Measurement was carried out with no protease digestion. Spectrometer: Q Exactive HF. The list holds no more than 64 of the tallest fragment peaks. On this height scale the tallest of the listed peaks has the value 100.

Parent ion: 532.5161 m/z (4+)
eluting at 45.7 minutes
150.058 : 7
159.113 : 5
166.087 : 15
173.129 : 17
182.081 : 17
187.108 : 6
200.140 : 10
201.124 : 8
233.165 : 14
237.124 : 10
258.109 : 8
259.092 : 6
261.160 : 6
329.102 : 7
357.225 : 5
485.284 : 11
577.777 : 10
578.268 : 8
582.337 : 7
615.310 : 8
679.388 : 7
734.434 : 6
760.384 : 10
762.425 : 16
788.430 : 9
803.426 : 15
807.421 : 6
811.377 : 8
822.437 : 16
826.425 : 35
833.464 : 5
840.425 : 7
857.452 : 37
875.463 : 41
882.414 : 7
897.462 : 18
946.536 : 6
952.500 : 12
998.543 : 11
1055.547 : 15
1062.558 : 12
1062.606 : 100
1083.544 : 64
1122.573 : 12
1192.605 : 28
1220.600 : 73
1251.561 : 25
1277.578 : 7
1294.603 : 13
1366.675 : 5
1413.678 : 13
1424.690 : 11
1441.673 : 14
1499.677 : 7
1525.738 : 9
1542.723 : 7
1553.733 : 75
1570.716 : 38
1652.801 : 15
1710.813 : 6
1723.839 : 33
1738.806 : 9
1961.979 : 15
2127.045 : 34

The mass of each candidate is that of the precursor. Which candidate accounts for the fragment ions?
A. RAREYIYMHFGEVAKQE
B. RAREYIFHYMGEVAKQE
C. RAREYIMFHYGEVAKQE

A

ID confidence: 0.99
Annotated peaks: 258.109 (y2-18); 259.092 (y2-17); 760.384 (y7); 952.500 (b7); 1055.547 (a8); 1083.544 (b8); 1192.605 (a9); 1220.600 (b9); 1424.690 (b11); 1525.738 (a12); 1553.733 (b12); 1652.801 (b13); 1723.839 (b14); 1961.979 (b16-18); 2127.045 (precursor)
Probable co-eluting peptide: SLRQPPM[+15.9949]AF [z=2] - 166.087 (y1); 201.124 (b2); 237.124 (y2); 357.225 (b3); 485.284 (b4); 578.268 (y5); 582.337 (b5); 679.388 (b6); 826.425 (b7); 897.462 (b8)